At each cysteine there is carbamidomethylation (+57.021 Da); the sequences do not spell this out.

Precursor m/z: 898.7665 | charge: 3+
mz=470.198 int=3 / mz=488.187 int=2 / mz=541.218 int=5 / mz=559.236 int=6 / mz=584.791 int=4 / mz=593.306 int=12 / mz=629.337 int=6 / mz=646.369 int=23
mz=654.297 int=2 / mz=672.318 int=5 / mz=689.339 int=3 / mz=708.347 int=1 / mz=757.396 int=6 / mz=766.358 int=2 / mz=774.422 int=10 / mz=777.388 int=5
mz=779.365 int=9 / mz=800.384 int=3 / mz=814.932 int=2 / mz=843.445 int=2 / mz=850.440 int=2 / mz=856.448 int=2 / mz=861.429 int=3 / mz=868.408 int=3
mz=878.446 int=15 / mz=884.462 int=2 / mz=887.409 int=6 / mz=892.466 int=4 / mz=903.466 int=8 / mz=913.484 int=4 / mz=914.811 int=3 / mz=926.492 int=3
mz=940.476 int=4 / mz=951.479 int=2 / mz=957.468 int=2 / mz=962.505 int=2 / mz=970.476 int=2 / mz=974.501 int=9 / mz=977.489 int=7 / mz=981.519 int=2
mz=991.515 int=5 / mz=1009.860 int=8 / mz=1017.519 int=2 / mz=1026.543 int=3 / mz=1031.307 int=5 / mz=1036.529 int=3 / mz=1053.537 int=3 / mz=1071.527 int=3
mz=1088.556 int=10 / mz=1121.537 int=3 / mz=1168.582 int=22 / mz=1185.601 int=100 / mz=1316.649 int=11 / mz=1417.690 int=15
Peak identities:
y10 1185.601
y5 646.369
y21++ 1168.582
y12 1417.690
y10++ 593.306
y11 1316.649
y9 1088.556
y6 774.422
y8 974.501
y7 903.466
b6 559.236
b9 887.409
y6-NH3 757.396
y5-NH3 629.337
b6-H2O 541.218
b7 672.318
y10-NH3++ 584.791
b8 800.384
y9-NH3 1071.527
y8-NH3 957.468
b7-H2O 654.297
Best match: SAAEEALQSFSGVTMPNAEQPFRLN
Confidence in the match: 0.99
Elemental formula: C116H180N32O40S | Monoisotopic mass: 2693.2755 Da | Matched intensity: 68% | Measured neutral mass: 2693.278 Da | Residues the ladder does not order: S1-E4, E5-A6, F10-V13, P21-N25

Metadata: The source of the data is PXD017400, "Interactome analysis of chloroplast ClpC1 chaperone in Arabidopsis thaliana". The sample was sourced from Arabidopsis thaliana. Conditions of this sample: material: rosette leaf, StrepTactin affinity eluate. The digestion used trypsin. The peptides were measured on Q Exactive.